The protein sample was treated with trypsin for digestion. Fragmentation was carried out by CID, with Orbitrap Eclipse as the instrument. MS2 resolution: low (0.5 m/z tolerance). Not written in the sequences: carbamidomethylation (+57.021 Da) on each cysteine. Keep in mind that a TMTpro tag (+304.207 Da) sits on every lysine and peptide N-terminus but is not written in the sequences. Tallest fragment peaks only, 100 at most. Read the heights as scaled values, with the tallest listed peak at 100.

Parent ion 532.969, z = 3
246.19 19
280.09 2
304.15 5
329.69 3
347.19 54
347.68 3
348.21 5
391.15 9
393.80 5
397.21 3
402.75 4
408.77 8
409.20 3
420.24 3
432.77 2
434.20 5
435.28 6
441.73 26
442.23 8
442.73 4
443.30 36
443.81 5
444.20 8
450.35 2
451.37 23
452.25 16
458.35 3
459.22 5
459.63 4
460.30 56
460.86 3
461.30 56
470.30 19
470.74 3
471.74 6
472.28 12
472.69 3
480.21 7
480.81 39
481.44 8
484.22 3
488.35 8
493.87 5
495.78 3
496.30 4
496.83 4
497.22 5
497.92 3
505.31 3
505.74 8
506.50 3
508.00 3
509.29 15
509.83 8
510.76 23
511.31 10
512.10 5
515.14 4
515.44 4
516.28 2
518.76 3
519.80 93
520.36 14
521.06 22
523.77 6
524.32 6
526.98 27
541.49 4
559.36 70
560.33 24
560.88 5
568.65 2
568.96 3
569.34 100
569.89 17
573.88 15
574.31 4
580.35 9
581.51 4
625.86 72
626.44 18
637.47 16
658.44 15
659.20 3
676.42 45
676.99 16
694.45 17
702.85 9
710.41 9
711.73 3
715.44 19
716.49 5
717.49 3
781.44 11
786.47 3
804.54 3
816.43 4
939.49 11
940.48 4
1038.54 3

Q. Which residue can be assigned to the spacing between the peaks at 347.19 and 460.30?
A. Between the peaks lies a gap of 113.11, matching leucine or isoleucine (L/I), for which the residue mass is 113.08.

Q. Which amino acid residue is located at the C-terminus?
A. R = arginine.

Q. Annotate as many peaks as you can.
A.
| m/z | ion |
|---|---|
| 246.19 | y2 |
| 347.19 | y3 |
| 460.30 | y4 |
| 559.36 | y5 |
| 658.44 | y6 |
| 329.69 | y6(2+) |
| 715.44 | y7 |
| 816.43 | y8 |
| 408.77 | y8(2+) |
| 434.20 | b1 |
| 710.41 | b3 |
| 781.44 | b4 |
| 441.73 | b5(2+) |
| 939.49 | b6 |
| 470.30 | b6(2+) |
| 1038.54 | b7 |
| 519.80 | b7(2+) |
| 569.34 | b8(2+) |
| 625.86 | b9(2+) |
| 676.42 | b10(2+) |
| 443.30 | y4-17 |
| 510.76 | b7-18(2+) |
| 702.85 | b11-18(2+) |
| 526.98 | parent-18(3+) |
| 560.33 | y5 13C |
| 716.49 | y7 13C |
| 940.48 | b6 13C |

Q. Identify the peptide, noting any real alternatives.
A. EFEATGVVLTAR (99%)

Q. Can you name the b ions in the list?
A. b1, b3, b4, b5, b6, b7, b8, b9 and b10.

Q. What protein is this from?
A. Enhanced serine sensitivity protein SseB (KY5_5627, A0A291QGT4), residues 173 to 184.

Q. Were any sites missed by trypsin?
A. Zero.

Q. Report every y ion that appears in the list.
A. y2, y3, y4, y5, y6, y7 and y8.